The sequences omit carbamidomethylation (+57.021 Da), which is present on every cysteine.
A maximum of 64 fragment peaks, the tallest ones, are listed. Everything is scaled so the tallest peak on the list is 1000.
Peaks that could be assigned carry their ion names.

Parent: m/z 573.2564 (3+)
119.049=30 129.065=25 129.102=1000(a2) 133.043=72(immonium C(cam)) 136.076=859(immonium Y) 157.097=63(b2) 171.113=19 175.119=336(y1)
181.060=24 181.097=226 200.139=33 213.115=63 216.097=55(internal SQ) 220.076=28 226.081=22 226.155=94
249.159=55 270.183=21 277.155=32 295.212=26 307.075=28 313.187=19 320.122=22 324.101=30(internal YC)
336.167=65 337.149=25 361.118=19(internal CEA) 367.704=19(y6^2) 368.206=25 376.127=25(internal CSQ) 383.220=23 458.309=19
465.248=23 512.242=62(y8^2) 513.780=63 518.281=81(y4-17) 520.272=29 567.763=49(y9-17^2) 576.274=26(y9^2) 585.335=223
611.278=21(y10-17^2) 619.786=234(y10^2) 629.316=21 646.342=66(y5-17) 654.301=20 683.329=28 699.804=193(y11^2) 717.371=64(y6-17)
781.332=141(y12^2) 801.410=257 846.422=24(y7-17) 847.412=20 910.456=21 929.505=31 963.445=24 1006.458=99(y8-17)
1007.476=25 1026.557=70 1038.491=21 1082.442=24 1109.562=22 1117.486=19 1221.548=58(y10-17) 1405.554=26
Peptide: GVYCSQCEAQGFRR (confidence 99%)
Mods: only the fixed ones | Formula: C70H108N24O23S2 | Theoretical neutral mass: 1716.7461 Da | Matched intensity: 66%

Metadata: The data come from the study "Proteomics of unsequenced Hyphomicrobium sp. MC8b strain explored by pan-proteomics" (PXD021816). The sample was prepared from Hyphomicrobium sp. MC8b. Cell pellets lysed in LDS buffer with bead beating; short SDS-PAGE, single gel band in-gel trypsin digestion; nanoLC C18 90-min gradient on Q Exactive HF, Top20 data-dependent HCD, label-free quantification. The sample: strain: MC8b; material: cells; medium: mineral minimal medium; time: exponential phase; genome: PRJEB40967. Enzyme: trypsin. Tandem mass spectra were obtained on Q Exactive HF.